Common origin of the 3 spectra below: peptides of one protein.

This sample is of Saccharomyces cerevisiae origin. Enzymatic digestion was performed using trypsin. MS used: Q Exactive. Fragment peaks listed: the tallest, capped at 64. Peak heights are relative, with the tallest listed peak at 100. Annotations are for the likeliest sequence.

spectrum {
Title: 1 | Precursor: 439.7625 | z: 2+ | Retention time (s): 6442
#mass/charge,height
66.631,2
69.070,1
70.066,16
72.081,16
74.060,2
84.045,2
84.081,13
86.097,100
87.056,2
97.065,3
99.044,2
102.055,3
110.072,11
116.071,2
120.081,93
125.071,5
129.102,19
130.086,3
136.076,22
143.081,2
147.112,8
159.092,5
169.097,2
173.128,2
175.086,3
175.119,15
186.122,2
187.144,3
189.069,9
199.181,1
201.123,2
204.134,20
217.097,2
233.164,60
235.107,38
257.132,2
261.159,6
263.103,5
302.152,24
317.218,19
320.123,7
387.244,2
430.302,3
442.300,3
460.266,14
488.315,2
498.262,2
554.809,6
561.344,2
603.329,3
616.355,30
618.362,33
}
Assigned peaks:
imm(K-NH3): 84.081
imm(L/I): 86.097
imm(F): 120.081
y1-H2O: 129.102
y1-NH3: 130.086
y1: 147.112
y2-H2O: 186.122
int GM: 189.069
y2: 204.134
a2: 233.164
b2: 261.159
int IGM: 302.152
y3: 317.218
y4: 430.302
y5: 561.344
y6: 618.362
Sequence: FIGMIIGK, 99%

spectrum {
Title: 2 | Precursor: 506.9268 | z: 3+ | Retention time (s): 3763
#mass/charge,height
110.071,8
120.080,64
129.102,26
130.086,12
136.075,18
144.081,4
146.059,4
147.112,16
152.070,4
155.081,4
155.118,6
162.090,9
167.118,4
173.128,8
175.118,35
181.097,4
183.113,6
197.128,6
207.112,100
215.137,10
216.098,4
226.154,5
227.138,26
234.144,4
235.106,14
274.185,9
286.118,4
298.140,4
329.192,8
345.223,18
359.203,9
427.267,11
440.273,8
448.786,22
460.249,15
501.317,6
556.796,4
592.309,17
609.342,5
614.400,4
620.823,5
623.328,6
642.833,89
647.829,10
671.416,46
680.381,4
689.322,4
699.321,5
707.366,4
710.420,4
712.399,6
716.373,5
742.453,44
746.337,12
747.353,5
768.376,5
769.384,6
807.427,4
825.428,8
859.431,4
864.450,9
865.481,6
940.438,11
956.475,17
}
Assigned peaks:
imm(F): 120.080
y1: 175.118
a2: 207.112
b2: 235.106
y2: 274.185
int TAR: 329.192
y3: 345.223
y4: 460.249
y11^2: 556.796
y12^2: 592.309
y13^2: 642.833
y7: 689.322
y14-H2O^2: 707.366
y14^2: 716.373
y8: 746.337
y9: 859.431
y10: 956.475
Sequence: SFTARPLGGGDDAVR, 99%

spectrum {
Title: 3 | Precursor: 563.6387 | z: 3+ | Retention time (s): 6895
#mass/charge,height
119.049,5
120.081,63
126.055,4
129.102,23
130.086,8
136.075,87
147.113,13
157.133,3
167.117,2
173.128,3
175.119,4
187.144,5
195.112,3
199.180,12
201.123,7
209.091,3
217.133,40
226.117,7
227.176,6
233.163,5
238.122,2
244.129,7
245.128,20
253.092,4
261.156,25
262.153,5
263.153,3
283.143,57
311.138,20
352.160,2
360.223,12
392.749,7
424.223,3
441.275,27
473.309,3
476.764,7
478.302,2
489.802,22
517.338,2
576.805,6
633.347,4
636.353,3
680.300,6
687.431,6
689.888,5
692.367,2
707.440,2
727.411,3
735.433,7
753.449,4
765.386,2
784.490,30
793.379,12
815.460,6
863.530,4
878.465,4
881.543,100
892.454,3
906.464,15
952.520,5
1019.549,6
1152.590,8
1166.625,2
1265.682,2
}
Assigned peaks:
imm(F): 120.081
y1-H2O: 129.102
y1-NH3: 130.086
imm(Y): 136.075
y1: 147.113
int LI-CO: 199.180
int LI: 227.176
y2-NH3: 244.129
int HD: 253.092
y2: 261.156
a2: 283.143
b2: 311.138
y3: 360.223
b3: 424.223
y4: 473.309
y8^2: 476.764
y10^2: 576.805
y11^2: 633.347
y12^2: 689.888
y7: 815.460
y8: 952.520
y10: 1152.590
y11: 1265.682
Sequence: YFLIAEHDNLIVNK, 99%

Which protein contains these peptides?
E3 ubiquitin-protein ligase TOM1 (TOM1, Q03280).